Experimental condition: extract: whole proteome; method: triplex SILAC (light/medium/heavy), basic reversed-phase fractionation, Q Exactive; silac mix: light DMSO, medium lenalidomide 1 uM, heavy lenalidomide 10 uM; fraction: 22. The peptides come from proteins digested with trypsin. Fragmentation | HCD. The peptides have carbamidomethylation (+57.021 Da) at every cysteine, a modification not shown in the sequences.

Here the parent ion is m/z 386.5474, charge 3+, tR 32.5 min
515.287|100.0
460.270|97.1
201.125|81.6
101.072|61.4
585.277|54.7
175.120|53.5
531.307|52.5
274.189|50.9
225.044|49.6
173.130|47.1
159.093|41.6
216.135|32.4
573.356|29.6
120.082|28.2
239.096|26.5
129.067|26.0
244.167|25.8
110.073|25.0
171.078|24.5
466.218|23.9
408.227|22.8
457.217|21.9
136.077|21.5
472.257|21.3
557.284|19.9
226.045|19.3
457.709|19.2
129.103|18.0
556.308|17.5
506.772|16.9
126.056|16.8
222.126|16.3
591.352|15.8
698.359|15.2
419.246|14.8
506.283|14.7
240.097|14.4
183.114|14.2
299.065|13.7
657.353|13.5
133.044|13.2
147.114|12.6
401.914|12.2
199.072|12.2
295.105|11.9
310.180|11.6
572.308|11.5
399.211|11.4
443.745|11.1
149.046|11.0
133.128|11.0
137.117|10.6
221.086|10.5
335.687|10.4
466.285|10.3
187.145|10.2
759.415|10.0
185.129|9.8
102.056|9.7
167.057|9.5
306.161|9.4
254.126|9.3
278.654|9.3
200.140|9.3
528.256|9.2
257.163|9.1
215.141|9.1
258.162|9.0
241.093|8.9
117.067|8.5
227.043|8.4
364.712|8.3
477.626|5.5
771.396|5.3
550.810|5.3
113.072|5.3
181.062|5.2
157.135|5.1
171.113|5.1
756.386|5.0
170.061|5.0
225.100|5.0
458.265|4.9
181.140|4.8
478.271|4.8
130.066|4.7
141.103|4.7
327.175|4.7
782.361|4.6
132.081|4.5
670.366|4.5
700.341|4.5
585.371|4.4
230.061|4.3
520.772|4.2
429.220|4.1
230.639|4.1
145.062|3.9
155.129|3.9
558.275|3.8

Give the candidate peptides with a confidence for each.
GANRGELWVR (confidence 99%)

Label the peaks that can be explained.
mz,ion
101.07,a2
102.06,immonium E
129.07,b2
159.09,immonium W
175.12,y1
222.13,y3-NH3(2+)
225.10,b3-H2O
230.64,y3(2+)
257.16,y2-NH3
274.19,y2
399.21,b4
457.22,internal NRGE
458.27,y7(2+)
460.27,y3
506.28,y8-H2O(2+)
506.77,y8-NH3(2+)
515.29,y8(2+)
550.81,y9(2+)
557.28,a6
573.36,y4
585.28,b6
670.37,a7
698.36,b7
759.42,y6

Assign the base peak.
m/z 515.287, ion y8(2+), the last 8 residues (NRGELWVR), charge 2+.

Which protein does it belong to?
Caspase-4 (CASP4, P49662), residues 260 to 269.